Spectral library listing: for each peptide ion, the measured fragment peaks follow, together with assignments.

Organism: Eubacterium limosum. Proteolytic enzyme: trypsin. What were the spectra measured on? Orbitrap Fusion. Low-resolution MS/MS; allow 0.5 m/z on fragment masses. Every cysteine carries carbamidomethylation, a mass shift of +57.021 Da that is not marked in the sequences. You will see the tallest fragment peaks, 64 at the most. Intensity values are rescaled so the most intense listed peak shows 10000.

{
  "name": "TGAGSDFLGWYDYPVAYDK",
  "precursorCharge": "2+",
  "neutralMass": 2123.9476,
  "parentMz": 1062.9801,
  "peaks": [[496.42, 1138, "y4"], [692.33, 2324, "y6"], [731.39, 2455, "b8-18"], [749.44, 2218, "b8"], [788.39, 1079, "b9-18"], [855.50, 3154, "y7"], [914.12, 925], [924.95, 1309], [949.54, 1118], [970.56, 3511, "y8"], [974.57, 3040, "b10-18"], [984.50, 1073], [992.63, 875, "b10"], [1004.33, 907], [1009.40, 1694], [1013.21, 941], [1022.68, 1394], [1023.78, 1377], [1025.33, 1066], [1026.22, 3997], [1027.60, 10000], [1028.50, 4375], [1031.91, 1718], [1032.58, 963], [1036.27, 2759], [1040.88, 3298], [1044.85, 1656], [1045.74, 1366], [1051.30, 1002], [1054.11, 1489, "precursor-18^2"], [1094.53, 964], [1105.39, 910], [1133.61, 5576, "y9"], [1134.62, 2032, "y9+i"], [1135.71, 1271], [1137.59, 1090, "b11-18"], [1150.08, 1001], [1155.70, 1935, "b11"], [1160.02, 901], [1192.57, 1787], [1202.95, 1125], [1270.22, 2300], [1270.99, 1012], [1288.91, 1062], [1306.64, 1443], [1316.28, 1696], [1319.64, 2493, "y10"], [1320.54, 1172, "y10+i"], [1322.62, 955], [1358.92, 930], [1376.66, 9248, "y11"], [1377.63, 5488, "y11+i"], [1378.58, 1016], [1415.65, 1132, "b13-18"], [1433.60, 2347, "b13"], [1489.74, 1488, "y12"], [1490.90, 1589, "y12+i"], [1577.77, 1016], [1578.94, 2482], [1580.01, 1981], [1629.83, 1465, "b15"], [1636.89, 1403, "y13"], [1700.83, 1385, "b16"], [1864.12, 1194]]
}
Confidence in the match: 0.99

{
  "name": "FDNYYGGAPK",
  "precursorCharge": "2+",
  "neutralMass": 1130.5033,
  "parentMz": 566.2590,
  "peaks": [[217.14, 1327], [226.17, 506, "y2-18"], [235.13, 1497, "a2"], [244.17, 3240, "y2"], [245.20, 458], [250.13, 455], [263.13, 3450, "b2"], [264.15, 503], [315.20, 561, "y3"], [372.27, 798, "y4"], [377.17, 1687, "b3"], [378.15, 515, "b3+i"], [429.31, 5596, "y5"], [430.29, 1348, "y5+i"], [435.38, 1017, "y8^2"], [477.24, 417], [494.24, 696], [495.27, 703], [512.27, 2140, "a4"], [513.54, 1561], [514.51, 1246], [522.29, 411, "b4-18"], [523.25, 688, "b4-17"], [528.88, 424], [531.47, 1181], [532.41, 562], [535.00, 679], [540.14, 4321, "b4"], [541.12, 1901, "b4+i"], [546.16, 531], [548.95, 4524], [549.94, 638], [554.75, 431], [557.54, 8882, "precursor-18^2"], [558.40, 3799], [559.84, 509], [560.67, 1221], [592.36, 10000, "y6"], [593.36, 3708, "y6+i"], [594.30, 790], [675.33, 438, "a5"], [684.35, 519], [686.32, 829, "b5-17"], [687.36, 529], [703.33, 1547, "b5"], [704.30, 753, "b5+i"], [736.88, 869], [755.43, 3501, "y7"], [756.38, 1725, "y7+i"], [757.30, 435], [786.37, 568], [800.36, 453, "b7-17"], [853.42, 705], [854.42, 487], [869.43, 8564, "y8"], [870.43, 5933, "y8+i"], [871.38, 3613], [872.37, 1340], [888.38, 1210, "b8"], [889.39, 630, "b8+i"], [984.50, 1251, "y9"], [985.50, 928], [995.46, 1217], [996.45, 1016]]
}
Confidence in the match: 0.99

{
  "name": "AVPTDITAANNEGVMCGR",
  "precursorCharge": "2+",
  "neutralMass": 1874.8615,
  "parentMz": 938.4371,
  "peaks": [[314.26, 128], [392.24, 403, "y3"], [399.34, 109], [523.25, 1234, "y4"], [524.24, 220, "y4+i"], [597.31, 237, "b6"], [599.39, 119], [622.30, 147, "y5"], [670.45, 122], [679.29, 760, "y6"], [680.35, 424], [698.38, 127], [699.50, 140], [751.41, 161, "b8-18"], [768.64, 264], [769.45, 457, "b8"], [770.43, 184, "b8+i"], [808.40, 341, "y7"], [822.58, 108], [840.49, 349, "b9"], [841.52, 157, "b9+i"], [844.69, 503], [845.53, 308], [853.65, 10000, "y16^2"], [854.61, 1687], [886.22, 541], [886.92, 138], [903.61, 560], [904.32, 153], [913.54, 125], [921.65, 303], [922.48, 617, "y8"], [923.41, 103, "y8+i"], [929.36, 261], [930.15, 716], [1014.49, 103], [1036.44, 903, "y9"], [1037.44, 477, "y9+i"], [1068.63, 108, "b11"], [1107.55, 1138, "y10"], [1108.62, 601, "y10+i"], [1109.59, 117], [1115.60, 188], [1178.58, 645, "y11"], [1179.52, 455, "y11+i"], [1180.60, 260], [1197.61, 305, "b12"], [1198.57, 211, "b12+i"], [1277.73, 256], [1278.76, 362], [1279.64, 1207, "y12"], [1280.66, 771, "y12+i"], [1281.65, 261], [1336.72, 282, "b14-17"], [1337.69, 171, "b14-17+i"], [1353.72, 619, "b14"], [1354.80, 457, "b14+i"], [1392.66, 179], [1393.84, 137], [1467.84, 147], [1484.82, 379, "b15"], [1485.79, 346, "b15+i"], [1644.88, 120], [1645.80, 143]]
}
Confidence in the match: 0.99

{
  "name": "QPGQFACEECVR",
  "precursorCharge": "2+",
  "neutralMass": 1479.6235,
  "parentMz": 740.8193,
  "peaks": [[274.27, 161, "y2"], [283.16, 130], [394.21, 373, "b4-17"], [434.30, 536, "y3"], [503.14, 117], [524.25, 121], [536.17, 124], [541.26, 1855, "b5-17"], [542.34, 521, "b5-17+i"], [563.33, 512, "y4"], [595.29, 129], [596.34, 137], [611.34, 154], [612.38, 1067, "b6-17"], [613.37, 375, "b6-17+i"], [614.69, 121], [615.37, 236], [623.71, 152], [624.37, 359], [628.77, 545], [677.55, 143], [678.49, 118], [680.52, 164], [688.49, 3721], [689.38, 1775], [690.28, 123], [692.36, 470, "y5"], [693.21, 264, "y5+i"], [701.26, 112], [706.74, 298], [708.96, 212], [710.63, 160], [714.94, 120], [719.45, 251], [720.52, 209], [723.43, 539], [729.50, 154], [732.10, 10000, "precursor-18^2"], [732.91, 3125], [734.10, 114], [772.34, 189], [804.13, 126], [832.44, 119], [852.41, 1687, "y6"], [853.38, 663, "y6+i"], [854.34, 277], [873.78, 244], [901.40, 138], [905.51, 122], [923.48, 1763, "y7"], [924.50, 622, "y7+i"], [925.46, 320], [955.61, 124], [1004.62, 119], [1030.55, 228, "b9-17"], [1070.52, 901, "y8"], [1071.54, 493, "y8+i"], [1072.45, 146], [1118.62, 111], [1119.57, 170], [1198.62, 236, "y9"], [1255.54, 139], [1289.64, 232, "b11-17"], [1290.59, 128, "b11-17+i"]]
}
Confidence in the match: 0.99

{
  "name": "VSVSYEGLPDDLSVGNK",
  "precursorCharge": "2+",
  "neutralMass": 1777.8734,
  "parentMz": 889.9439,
  "peaks": [[318.21, 412, "y3"], [401.27, 275], [402.33, 318], [417.43, 293, "y4"], [503.45, 248], [504.40, 687, "y5"], [533.39, 227], [549.36, 290], [617.31, 233], [629.29, 288], [637.23, 204], [647.44, 434, "b6-18"], [649.36, 318], [665.48, 352, "b6"], [687.28, 268], [700.52, 294], [718.41, 1765], [719.45, 289], [726.69, 225], [732.83, 312], [736.46, 321], [747.54, 205, "y14^2"], [774.87, 444], [799.45, 651], [817.45, 2910, "b8-18"], [818.62, 460, "b8-18+i"], [820.77, 221], [835.49, 856, "b8"], [836.74, 413], [837.46, 328], [854.70, 199], [855.94, 202], [857.31, 913], [863.34, 456], [871.60, 214], [896.95, 400], [927.56, 273, "y9-17"], [944.60, 10000, "y9"], [945.65, 1975, "y9+i"], [979.42, 271], [1002.63, 235], [1024.66, 287], [1050.78, 249], [1057.56, 945, "y10"], [1092.62, 345], [1114.70, 2247, "y11"], [1115.68, 1471, "y11+i"], [1132.77, 674], [1133.42, 360], [1162.63, 486, "b11"], [1225.76, 223, "y12-18"], [1226.90, 225], [1233.69, 295], [1243.65, 867, "y12"], [1244.56, 424, "y12+i"], [1275.72, 243, "b12"], [1286.63, 199], [1362.88, 288, "b13"], [1406.71, 232, "y13"], [1408.17, 268], [1461.92, 546, "b14"], [1463.06, 562, "b14+i"], [1493.85, 482, "y14"], [1778.85, 221]]
}
Confidence in the match: 0.99

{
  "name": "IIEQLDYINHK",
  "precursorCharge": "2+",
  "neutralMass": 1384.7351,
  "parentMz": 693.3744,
  "peaks": [[227.16, 1102, "b2"], [322.25, 946], [398.32, 2457, "y3"], [468.30, 771], [484.34, 1947, "b4"], [494.54, 688], [508.69, 1256], [511.18, 1168], [512.29, 917], [527.11, 652], [538.02, 950], [551.38, 638], [563.46, 2184], [571.22, 5176], [571.87, 3262], [580.37, 3215, "y9^2 or b5-17"], [581.09, 756], [598.08, 1099], [620.47, 916, "b10^2"], [622.82, 1825], [638.42, 969], [639.73, 1116], [641.20, 2024], [642.00, 1406], [649.90, 1235], [650.75, 655], [651.90, 787], [657.94, 2106], [663.82, 700], [666.16, 882], [669.18, 1525], [672.48, 10000], [673.18, 1790], [674.42, 2529, "y5"], [675.43, 3037], [676.30, 934], [677.37, 1214], [684.94, 6362], [685.78, 1067], [687.12, 886], [712.47, 1338, "b6"], [713.16, 665], [745.23, 757], [763.32, 931], [772.43, 849, "y6-17"], [777.13, 1650], [789.50, 3032, "y6"], [790.72, 3096], [791.78, 1355], [843.07, 992], [875.57, 750, "b7"], [889.04, 909], [902.54, 1205, "y7"], [903.56, 1875], [904.49, 726], [922.75, 715], [974.85, 748], [988.60, 677, "b8"], [1014.53, 718], [1030.57, 1780, "y8"], [1056.32, 875], [1142.62, 1147, "y9-17"], [1159.72, 2688, "y9"], [1160.61, 1332, "y9+i"]]
}
Confidence in the match: 0.99